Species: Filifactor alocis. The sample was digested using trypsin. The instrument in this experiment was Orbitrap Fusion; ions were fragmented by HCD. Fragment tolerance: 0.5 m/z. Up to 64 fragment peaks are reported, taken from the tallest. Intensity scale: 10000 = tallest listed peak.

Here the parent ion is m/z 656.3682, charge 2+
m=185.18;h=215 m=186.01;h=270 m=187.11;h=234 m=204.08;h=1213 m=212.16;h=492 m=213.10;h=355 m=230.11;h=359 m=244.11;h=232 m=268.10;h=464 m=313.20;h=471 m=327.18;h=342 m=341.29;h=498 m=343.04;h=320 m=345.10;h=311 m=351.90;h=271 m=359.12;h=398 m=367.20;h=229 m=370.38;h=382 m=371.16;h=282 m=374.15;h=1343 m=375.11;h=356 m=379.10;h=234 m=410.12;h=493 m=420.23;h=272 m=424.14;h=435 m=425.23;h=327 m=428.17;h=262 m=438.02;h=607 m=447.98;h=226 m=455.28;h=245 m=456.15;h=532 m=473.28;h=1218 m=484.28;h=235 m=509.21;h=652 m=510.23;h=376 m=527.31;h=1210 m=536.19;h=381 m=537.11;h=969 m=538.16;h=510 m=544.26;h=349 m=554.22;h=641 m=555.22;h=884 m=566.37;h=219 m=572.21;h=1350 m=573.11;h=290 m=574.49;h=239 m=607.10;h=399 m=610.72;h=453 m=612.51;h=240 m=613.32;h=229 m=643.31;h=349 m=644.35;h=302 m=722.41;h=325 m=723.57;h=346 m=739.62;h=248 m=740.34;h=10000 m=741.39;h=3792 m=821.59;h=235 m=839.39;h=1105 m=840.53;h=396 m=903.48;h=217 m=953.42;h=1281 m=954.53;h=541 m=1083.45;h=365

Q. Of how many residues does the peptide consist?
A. Length: 14 residues.

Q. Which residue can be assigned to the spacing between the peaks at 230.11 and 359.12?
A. The separation is 129.01, consistent with glutamate (E) at residue mass 129.04.

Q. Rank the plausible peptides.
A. AGTENVPGIVGLGK
Confidence: 0.99
Close rivals: none

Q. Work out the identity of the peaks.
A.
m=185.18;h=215[unassigned] m=186.01;h=270[unassigned] m=187.11;h=234[unassigned] m=204.08;h=1213[y2] m=212.16;h=492[unassigned] m=213.10;h=355[unassigned] m=230.11;h=359[b3] m=244.11;h=232[unassigned] m=268.10;h=464[unassigned] m=313.20;h=471[unassigned] m=327.18;h=342[unassigned] m=341.29;h=498[unassigned] m=343.04;h=320[unassigned] m=345.10;h=311[unassigned] m=351.90;h=271[unassigned] m=359.12;h=398[b4] m=367.20;h=229[unassigned] m=370.38;h=382[unassigned] m=371.16;h=282[unassigned] m=374.15;h=1343[y4] m=375.11;h=356[y4 13C] m=379.10;h=234[unassigned] m=410.12;h=493[unassigned] m=420.23;h=272[unassigned] m=424.14;h=435[unassigned] m=425.23;h=327[unassigned] m=428.17;h=262[unassigned] m=438.02;h=607[unassigned] m=447.98;h=226[unassigned] m=455.28;h=245[unassigned] m=456.15;h=532[b5-NH3] m=473.28;h=1218[y5] m=484.28;h=235[unassigned] m=509.21;h=652[unassigned] m=510.23;h=376[unassigned] m=527.31;h=1210[unassigned] m=536.19;h=381[unassigned] m=537.11;h=969[unassigned] m=538.16;h=510[unassigned] m=544.26;h=349[a6] m=554.22;h=641[b6-H2O] m=555.22;h=884[b6-NH3] m=566.37;h=219[unassigned] m=572.21;h=1350[b6] m=573.11;h=290[b6 13C] m=574.49;h=239[unassigned] m=607.10;h=399[unassigned] m=610.72;h=453[unassigned] m=612.51;h=240[unassigned] m=613.32;h=229[unassigned] m=643.31;h=349[y7] m=644.35;h=302[unassigned] m=722.41;h=325[y8-H2O] m=723.57;h=346[unassigned] m=739.62;h=248[unassigned] m=740.34;h=10000[y8] m=741.39;h=3792[y8 13C] m=821.59;h=235[unassigned] m=839.39;h=1105[b9 or y9] m=840.53;h=396[unassigned] m=903.48;h=217[unassigned] m=953.42;h=1281[y10] m=954.53;h=541[y10 13C] m=1083.45;h=365[unassigned]

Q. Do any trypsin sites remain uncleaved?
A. No.